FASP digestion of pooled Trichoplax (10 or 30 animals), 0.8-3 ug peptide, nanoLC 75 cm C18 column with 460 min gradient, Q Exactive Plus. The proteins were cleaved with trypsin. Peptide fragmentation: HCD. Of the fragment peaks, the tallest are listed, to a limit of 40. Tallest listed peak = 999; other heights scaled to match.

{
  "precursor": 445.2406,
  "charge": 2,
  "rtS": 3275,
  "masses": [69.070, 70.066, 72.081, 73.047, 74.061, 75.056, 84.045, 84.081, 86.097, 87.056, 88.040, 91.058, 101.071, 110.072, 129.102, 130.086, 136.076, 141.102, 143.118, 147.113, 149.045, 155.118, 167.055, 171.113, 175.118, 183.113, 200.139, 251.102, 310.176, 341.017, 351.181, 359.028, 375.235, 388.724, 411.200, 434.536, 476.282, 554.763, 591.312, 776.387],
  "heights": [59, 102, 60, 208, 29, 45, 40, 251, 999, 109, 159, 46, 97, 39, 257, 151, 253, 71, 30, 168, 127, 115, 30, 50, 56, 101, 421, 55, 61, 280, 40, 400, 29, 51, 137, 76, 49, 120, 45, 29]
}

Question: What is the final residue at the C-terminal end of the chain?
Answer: R, arginine.

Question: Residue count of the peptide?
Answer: Residue count: 8.

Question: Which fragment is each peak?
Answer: 74.061: imm T | 84.045: imm Q-NH3 | 86.097: imm L/I | 88.040: imm D | 101.071: imm Q | 143.118: a2 | 171.113: b2 | 175.118: y1 | 351.181: y6-H2O^2+ | 375.235: y3 | 476.282: y4 | 591.312: y5 | 776.387: y7

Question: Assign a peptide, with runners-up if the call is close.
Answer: IGQDTSLR 0.99

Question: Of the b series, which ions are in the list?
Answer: b2.

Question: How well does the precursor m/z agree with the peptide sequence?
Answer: Against the calculated m/z of 445.2405, the error is +0.2 ppm.